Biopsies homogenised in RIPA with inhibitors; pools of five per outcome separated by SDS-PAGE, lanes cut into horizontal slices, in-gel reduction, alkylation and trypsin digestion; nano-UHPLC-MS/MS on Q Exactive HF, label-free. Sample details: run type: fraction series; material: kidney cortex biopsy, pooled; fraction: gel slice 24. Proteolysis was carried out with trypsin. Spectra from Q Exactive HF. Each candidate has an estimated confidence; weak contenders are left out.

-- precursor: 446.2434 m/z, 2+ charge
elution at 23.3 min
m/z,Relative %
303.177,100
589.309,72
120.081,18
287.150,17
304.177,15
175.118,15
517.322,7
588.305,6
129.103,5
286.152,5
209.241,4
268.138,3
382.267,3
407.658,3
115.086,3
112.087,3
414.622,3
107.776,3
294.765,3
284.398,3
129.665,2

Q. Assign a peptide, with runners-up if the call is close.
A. FRVADQR (85%); else other (15%)

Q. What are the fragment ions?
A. 303.18 y2, 589.31 b5, 120.08 immonium F, 287.15 b2-NH3, 304.18 b2, 175.12 y1, 588.31 y5, 286.15 y2-NH3, 112.09 immonium R-NH3